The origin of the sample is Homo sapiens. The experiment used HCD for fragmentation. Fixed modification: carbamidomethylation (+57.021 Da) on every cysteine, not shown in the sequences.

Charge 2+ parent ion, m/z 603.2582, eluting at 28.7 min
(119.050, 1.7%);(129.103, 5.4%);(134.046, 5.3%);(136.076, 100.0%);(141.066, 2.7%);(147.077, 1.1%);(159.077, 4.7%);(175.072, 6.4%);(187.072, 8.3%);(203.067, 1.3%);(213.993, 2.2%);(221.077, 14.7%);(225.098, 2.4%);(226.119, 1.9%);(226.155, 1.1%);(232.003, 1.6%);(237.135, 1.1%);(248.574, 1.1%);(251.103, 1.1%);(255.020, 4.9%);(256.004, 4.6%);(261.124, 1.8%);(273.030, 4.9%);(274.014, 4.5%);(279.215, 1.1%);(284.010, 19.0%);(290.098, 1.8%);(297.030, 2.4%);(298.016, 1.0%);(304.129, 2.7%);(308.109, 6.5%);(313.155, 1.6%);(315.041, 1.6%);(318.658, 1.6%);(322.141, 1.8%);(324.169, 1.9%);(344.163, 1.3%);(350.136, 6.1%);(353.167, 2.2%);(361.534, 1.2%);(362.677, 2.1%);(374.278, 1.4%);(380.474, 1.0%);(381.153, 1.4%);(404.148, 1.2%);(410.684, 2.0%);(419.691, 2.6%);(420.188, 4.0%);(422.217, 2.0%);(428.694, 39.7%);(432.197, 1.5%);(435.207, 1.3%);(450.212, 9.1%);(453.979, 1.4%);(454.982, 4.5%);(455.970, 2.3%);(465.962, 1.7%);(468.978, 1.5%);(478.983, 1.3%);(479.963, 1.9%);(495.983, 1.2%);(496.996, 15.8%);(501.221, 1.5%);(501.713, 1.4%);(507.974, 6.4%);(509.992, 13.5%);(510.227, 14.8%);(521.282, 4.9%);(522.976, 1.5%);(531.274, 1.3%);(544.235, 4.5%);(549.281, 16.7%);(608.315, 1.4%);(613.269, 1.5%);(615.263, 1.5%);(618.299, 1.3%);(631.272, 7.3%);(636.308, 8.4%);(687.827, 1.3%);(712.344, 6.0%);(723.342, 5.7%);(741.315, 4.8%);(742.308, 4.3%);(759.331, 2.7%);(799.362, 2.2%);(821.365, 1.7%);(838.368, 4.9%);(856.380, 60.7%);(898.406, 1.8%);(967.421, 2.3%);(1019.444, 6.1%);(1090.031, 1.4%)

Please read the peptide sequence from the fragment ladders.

The precursor at m/z 603.2582 with charge 2+ has a neutral mass of 1204.502 Da.

Take water plus a proton (19.018) as the start and read the y series from the C-terminus:
y1 134.046: +115.028 = D
y2 221.077: +87.031 = S
y3 308.109: +87.032 = S
y5 544.235: +236.126 = possibly H + V
y6 631.272: +87.037 = S
y7 759.331: +128.059 = Q
y8 856.380: +97.049 = P
y9 1019.444: +163.064 = Y
MH+ - last y ion: 186.07 = possibly W, or A + D, or E + G

For the b series, read from the N-terminus and start from a proton (1.007):
b ion 187.072: +186.065 = possibly W, or A + D, or E + G
b ion 350.136: +163.064 = Y
b ion 898.406: +548.270 = residues not identified by this step
Last b ion to whole peptide (MH+, less water): 289.09 = possibly C(+57.02) + E

Putting the steps together: {186.065}YPQS{236.126}SSD. This is not a full sequence.

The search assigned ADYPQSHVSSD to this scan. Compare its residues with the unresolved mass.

- AD: calculated 186.064, observed 186.065
- HV: calculated 236.127, observed 236.126
Peptide mass: 1204.500 Da (calculated).

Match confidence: very high, 99%
Labelled peaks:
y1: 134.046
imm(Y): 136.076
internal SS-CO: 147.077
a2: 159.077
internal SS: 175.072
b2: 187.072
y2-H2O: 203.067
y2: 221.077
internal SH: 225.098
internal PQ: 226.119
internal HV: 237.135
internal YP: 261.124
y3-H2O: 290.098
y3: 308.109
a3: 322.141
internal SHV: 324.169
b3: 350.136
y8-H2O++: 419.691
y8-NH3++: 420.188
y8++: 428.694
internal PQSH: 450.212
y9-H2O++: 501.221
y9-NH3++: 501.713
y9++: 510.227
y5: 544.235
internal PQSHV: 549.281
y6: 631.272
internal PQSHVS: 636.308
y7-H2O: 741.315
y7-NH3: 742.308
y7: 759.331
y8-H2O: 838.368
y8: 856.380
b8: 898.406
b9-H2O: 967.421
y9: 1019.444